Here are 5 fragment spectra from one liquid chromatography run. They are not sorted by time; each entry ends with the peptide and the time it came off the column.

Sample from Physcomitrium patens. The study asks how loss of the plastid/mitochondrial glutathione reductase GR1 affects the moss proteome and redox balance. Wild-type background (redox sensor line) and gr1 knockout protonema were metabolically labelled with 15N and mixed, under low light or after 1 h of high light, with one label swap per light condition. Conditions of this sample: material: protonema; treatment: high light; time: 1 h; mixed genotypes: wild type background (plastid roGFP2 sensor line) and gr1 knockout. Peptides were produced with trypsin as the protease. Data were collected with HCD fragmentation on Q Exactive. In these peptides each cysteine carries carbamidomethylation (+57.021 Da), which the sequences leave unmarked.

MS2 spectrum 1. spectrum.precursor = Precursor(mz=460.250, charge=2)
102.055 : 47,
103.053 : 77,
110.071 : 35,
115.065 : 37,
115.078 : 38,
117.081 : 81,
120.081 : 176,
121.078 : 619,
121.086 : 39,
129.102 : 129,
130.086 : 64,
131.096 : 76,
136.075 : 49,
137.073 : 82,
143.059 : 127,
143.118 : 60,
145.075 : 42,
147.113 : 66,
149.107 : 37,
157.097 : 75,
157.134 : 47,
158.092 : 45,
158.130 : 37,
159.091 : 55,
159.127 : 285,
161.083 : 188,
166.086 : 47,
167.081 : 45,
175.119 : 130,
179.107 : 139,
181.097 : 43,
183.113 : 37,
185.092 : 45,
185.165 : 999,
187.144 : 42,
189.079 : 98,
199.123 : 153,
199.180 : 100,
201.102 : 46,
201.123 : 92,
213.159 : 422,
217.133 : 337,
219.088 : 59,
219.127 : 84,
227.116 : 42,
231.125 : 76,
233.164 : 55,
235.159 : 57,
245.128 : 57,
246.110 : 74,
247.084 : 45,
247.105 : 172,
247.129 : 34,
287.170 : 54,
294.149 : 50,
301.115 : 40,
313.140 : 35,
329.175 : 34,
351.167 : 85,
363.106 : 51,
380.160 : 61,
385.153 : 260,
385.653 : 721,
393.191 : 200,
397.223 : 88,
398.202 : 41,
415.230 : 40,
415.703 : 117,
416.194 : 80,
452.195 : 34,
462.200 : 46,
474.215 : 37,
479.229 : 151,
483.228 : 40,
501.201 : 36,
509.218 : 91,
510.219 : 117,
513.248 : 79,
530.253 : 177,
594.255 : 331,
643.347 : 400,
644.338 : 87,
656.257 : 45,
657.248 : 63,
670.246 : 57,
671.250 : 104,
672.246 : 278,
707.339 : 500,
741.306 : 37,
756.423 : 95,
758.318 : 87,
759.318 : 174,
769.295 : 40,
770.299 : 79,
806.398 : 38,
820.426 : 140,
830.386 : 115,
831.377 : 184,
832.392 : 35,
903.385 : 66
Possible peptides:
1. VLIDQGM[Oxidation]K (0.99)
Interpreted peaks:
| m/z | ion |
|---|---|
| 185.165 | a2 |
| 707.339 | y6 |
| 213.159 | b2 |
| 594.255 | y5 |
| 530.253 | y5-CH4SO |
| 479.229 | y4 |
| 820.426 | y7 |
| 129.102 | y1-H2O |
| 756.423 | y7-CH4SO |
| 351.167 | y3 |
| 147.113 | y1 |
| 130.086 | y1-NH3 |
| 287.170 | y3-CH4SO |
| 294.149 | y2 |
| 462.200 | y4-NH3 |
| 301.115 | internal DQG |
| 415.230 | y4-CH4SO |
Elution time: 53.8 minutes

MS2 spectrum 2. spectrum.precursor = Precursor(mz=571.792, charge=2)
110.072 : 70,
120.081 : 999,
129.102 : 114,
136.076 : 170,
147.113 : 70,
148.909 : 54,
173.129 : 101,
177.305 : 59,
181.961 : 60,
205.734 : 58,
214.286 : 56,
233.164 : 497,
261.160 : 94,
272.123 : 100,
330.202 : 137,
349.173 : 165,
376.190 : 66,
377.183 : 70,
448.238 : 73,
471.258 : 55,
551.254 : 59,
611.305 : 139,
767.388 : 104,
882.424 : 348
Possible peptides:
1. FLDGVYVSDK (0.99)
Interpreted peaks:
| m/z | ion |
|---|---|
| 120.081 | imm(F) |
| 233.164 | a2 |
| 882.424 | y8 |
| 136.076 | imm(Y) |
| 349.173 | y3 |
| 611.305 | y5 |
| 129.102 | y1-H2O |
| 272.123 | internal DGV |
| 261.160 | b2 |
| 448.238 | y4 |
| 147.113 | y1 |
| 376.190 | b3 |
Elution time: 121.7 minutes

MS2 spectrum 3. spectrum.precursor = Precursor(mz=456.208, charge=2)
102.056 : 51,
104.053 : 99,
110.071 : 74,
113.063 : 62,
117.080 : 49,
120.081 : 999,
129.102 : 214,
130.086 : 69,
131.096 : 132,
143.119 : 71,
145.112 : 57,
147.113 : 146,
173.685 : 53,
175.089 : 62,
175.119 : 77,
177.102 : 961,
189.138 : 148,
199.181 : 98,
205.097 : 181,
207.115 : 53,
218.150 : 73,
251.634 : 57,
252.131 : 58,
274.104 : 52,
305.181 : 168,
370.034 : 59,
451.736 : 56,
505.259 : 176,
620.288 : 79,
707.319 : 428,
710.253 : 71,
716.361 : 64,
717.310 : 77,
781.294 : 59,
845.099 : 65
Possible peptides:
1. GFSDAESAK (0.99)
Interpreted peaks:
| m/z | ion |
|---|---|
| 120.081 | imm(F) |
| 177.102 | a2 |
| 707.319 | y7 |
| 129.102 | y1-H2O |
| 205.097 | b2 |
| 505.259 | y5 |
| 305.181 | y3 |
| 147.113 | y1 |
| 620.288 | y6 |
| 218.150 | y2 |
| 130.086 | y1-NH3 |
| 274.104 | internal SDA |
| 102.056 | imm(E) |
Elution time: 37.5 minutes

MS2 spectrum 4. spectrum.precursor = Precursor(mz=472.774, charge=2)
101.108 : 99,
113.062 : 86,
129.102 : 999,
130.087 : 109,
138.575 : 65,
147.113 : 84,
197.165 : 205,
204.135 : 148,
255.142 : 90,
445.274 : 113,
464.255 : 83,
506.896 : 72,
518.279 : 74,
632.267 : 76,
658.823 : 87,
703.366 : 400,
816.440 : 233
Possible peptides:
1. KIEELQGK (0.99)
Interpreted peaks:
| m/z | ion |
|---|---|
| 129.102 | y1-H2O |
| 703.366 | y6 |
| 816.440 | y7 |
| 204.135 | y2 |
| 445.274 | y4 |
| 130.087 | y1-NH3 |
| 101.108 | a1 |
| 147.113 | y1 |
| 464.255 | precursor-NH3++ |
Elution time: 31.0 minutes

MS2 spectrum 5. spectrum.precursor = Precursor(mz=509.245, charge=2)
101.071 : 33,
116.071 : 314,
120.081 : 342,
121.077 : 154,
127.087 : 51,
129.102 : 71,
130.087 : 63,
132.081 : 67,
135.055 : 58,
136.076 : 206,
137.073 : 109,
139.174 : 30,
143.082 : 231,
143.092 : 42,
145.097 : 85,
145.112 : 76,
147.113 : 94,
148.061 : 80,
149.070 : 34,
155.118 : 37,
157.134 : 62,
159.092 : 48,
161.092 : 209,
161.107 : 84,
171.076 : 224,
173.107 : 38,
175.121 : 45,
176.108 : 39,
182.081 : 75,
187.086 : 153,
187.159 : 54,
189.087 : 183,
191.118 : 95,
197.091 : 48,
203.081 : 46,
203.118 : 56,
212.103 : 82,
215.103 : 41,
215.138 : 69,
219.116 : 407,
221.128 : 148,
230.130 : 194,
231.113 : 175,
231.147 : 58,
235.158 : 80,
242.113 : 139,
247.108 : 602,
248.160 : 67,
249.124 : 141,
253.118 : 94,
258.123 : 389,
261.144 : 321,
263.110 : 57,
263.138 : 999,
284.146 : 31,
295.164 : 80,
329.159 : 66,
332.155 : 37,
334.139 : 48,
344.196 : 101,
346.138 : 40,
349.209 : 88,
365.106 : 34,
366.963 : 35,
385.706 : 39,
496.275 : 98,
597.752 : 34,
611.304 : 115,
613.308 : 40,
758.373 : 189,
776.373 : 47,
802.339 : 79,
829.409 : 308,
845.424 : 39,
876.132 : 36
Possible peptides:
1. STAFDFTTK (0.90)
Interpreted peaks:
| m/z | ion |
|---|---|
| 120.081 | imm(F) |
| 829.409 | y7 |
| 171.076 | b2-H2O |
| 161.092 | a2 |
| 758.373 | y6 |
| 189.087 | b2 |
| 242.113 | b3-H2O |
| 611.304 | y5 |
| 496.275 | y4 |
| 147.113 | y1 |
| 349.209 | y3 |
| 129.102 | y1-H2O |
| 248.160 | y2 |
| 130.087 | y1-NH3 |
| 334.139 | internal AFD |
Elution time: 99.8 minutes